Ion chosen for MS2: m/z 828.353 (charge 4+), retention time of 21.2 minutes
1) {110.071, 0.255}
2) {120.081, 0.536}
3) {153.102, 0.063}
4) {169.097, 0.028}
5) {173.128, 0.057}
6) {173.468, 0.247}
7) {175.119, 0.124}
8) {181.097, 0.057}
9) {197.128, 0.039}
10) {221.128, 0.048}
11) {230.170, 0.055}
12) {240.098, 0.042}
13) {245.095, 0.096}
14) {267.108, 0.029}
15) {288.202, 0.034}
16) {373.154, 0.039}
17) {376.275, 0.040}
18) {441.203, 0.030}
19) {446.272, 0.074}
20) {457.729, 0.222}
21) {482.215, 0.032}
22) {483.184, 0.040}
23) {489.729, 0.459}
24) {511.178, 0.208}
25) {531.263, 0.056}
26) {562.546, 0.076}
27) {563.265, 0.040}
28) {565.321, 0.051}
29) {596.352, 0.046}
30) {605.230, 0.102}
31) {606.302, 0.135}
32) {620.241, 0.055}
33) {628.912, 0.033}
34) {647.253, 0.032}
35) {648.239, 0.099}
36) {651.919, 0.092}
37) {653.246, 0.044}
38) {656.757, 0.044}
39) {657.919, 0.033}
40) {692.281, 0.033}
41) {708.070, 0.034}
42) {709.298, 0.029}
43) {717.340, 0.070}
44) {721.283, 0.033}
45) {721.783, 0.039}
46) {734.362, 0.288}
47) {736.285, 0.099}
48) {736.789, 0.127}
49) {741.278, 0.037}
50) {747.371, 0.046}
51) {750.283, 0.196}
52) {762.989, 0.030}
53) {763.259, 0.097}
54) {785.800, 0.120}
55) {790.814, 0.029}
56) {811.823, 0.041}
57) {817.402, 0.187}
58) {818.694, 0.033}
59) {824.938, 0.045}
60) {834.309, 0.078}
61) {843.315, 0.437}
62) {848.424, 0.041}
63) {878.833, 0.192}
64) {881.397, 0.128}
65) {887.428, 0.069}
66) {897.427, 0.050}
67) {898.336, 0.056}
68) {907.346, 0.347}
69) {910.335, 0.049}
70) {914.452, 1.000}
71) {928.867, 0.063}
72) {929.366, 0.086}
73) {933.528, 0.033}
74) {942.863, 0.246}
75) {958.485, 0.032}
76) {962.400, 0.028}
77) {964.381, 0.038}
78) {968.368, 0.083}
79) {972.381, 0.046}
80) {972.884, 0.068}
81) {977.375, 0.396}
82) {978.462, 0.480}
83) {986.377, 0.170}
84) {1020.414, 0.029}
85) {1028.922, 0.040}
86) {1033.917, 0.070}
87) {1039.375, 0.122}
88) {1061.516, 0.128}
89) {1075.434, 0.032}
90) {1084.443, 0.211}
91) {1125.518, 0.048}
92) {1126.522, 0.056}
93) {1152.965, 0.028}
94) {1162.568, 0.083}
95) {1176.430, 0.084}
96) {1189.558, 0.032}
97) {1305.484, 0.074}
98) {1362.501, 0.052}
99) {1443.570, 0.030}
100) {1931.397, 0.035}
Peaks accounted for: 175.119 y1 +R, 288.202 y2 +L, 446.272 y4 +SA, 606.302 y5 +C[Carbamidomethyl], 734.362 y6 +Q, 881.397 y7 +M[Oxidation], 441.203 y7++, 489.729 y8++ +P, 1125.518 y9 +F, 563.265 y9++, 511.178 b4, 648.239 b5 +H, 763.259 b6 +D, 910.335 b7 +F, 1039.375 b8 +E, 1176.430 b9 +H, 1305.484 b10 +E, 653.246 b10++, 1362.501 b11 +G, 750.283 b12++ +H, 785.800 b13++ +A, 843.315 b14++ +D, 562.546 b14+++, 878.833 b15++ +A, 907.346 b16++ +G, 605.230 b16+++, 942.863 b17++ +A, 628.912 b17+++, 986.377 b18++ +S, 657.919 b18+++, 717.340 y6-NH3, 817.402 y7-CH4SO, 914.452 y8-CH4SO, 457.729 y8-CH4SO++, 1061.516 y9-CH4SO, 531.263 y9-CH4SO++, 1162.568 y10-CH4SO, 897.427 y17-H2O++, 741.278 b12-H2O++, 834.309 b14-H2O++, 898.336 b16-H2O++, 977.375 b18-H2O++, 1033.917 b19-H2O++, 1084.443 b20-H2O++, 483.184 a4, 620.241 a5, 245.095 int(PM[Oxidation]), 267.108 int(EH), 373.154 int(PM[Oxidation]Q), 110.071 immonium H, 120.081 immonium F, 1126.522 y9 isotope
ID: [Acetyl]-SDEHHDFEHEGHADAGASLTFPM[Oxidation]QC[Carbamidomethyl]SALR
Match probability: 99%
Runners-up: none in contention
Modifications: acetylation on the N-terminus, oxidation on M23 and carbamidomethylation on C25
Calculated monoisotopic mass: 3309.3840 Da
Backbone bonds with an ion: 23 of 28
Source protein: Eukaryotic translation initiation factor 5A (CTHT_0029800, G0S8G5)
Residues: 2-30
Species: Chaetomium thermophilum
Order taken from the database: S1-H4, L19-T20, S26-A27

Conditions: The sample originates from Thermochaetoides thermophila. Recorded for this sample: strain: CGMCC 3.17990; material: mycelium; medium: CCM medium; time: 3 days growth; temperature: 30, 50 and 55 °C mixed in one TMT set; fraction: 2. Peptides were produced with trypsin as the protease. Instrument = Q Exactive Plus; fragmentation = HCD.